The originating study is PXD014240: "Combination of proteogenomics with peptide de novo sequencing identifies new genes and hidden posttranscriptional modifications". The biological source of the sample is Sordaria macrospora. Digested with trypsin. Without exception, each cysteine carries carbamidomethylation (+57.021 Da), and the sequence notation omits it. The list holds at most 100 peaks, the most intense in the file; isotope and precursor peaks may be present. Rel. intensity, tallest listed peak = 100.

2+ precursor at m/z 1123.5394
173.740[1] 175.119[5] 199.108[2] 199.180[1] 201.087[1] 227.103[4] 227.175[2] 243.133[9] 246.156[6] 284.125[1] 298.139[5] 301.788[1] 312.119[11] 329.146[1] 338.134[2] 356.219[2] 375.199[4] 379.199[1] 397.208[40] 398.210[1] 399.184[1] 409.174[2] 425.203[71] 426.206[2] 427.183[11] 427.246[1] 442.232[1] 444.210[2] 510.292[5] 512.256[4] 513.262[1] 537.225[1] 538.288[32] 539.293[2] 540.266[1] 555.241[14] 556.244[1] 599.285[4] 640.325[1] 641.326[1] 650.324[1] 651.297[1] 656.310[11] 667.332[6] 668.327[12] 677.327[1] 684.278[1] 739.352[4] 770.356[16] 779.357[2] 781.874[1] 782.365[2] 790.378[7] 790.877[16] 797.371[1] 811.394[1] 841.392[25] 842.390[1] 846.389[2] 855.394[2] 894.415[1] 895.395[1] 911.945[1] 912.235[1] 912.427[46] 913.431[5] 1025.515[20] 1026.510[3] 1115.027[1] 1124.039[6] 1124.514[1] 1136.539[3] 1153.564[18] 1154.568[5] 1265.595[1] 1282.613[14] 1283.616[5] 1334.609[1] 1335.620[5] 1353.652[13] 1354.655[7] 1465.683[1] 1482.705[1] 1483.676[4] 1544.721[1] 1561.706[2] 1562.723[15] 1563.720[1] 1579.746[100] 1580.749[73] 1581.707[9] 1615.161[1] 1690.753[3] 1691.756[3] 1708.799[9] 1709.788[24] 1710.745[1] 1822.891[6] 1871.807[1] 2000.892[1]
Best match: [-17.0265]-QEALLEPEAEQIAANGSHEAR
Match confidence: firm, 99%
Modifications: cyclisation to pyroglutamate on the N-terminus; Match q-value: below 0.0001; Protein: Phenylalanine--tRNA ligase alpha subunit (SMACR_09396, A0A8S8ZH54); Position in protein: 64-84; Organism: Sordaria macrospora
Peak identities: 175.12 y1; 199.11 int(EP-CO); 199.18 int(LL-CO); 201.09 int(EA); 227.10 int(EP); 227.18 int(LL); 243.13 int(LE); 246.16 y2; 284.13 a3; 298.14 int(PEA); 312.12 b3; 329.15 int(AEQ); 356.22 int(LLE); 375.20 y3; 397.21 a4; 398.21 a4 13C; 425.20 b4; 426.21 b4 13C; 427.18 int(EPEA); 442.23 int(AEQI); 510.29 a5; 512.26 y4; 513.26 y4 13C; 538.29 b5; 539.29 b5 13C; 555.24 int(PEAEQ); 556.24 int(PEAEQ) 13C; 599.29 y5; 656.31 y6; 667.33 b6; 668.33 y13-H2O²⁺; 677.33 y13²⁺; 770.36 y7; 790.38 y15²⁺; 841.39 y8; 842.39 y8 13C; 846.39 y16-NH3²⁺; 894.42 y9-H2O; 895.40 y9-NH3; 912.43 y9; 913.43 y9 13C; 1025.52 y10; 1026.51 y10 13C; 1115.03 parent-NH3²⁺; 1136.54 y11-NH3; 1153.56 y11; 1154.57 y11 13C; 1265.60 y12-NH3; 1282.61 y12; 1283.62 y12 13C; 1353.65 y13; 1354.66 y13 13C; 1482.71 y14; 1562.72 y15-NH3; 1563.72 y15-NH3 13C; 1579.75 y15; 1580.75 y15 13C; 1691.76 y16-NH3; 1708.80 y16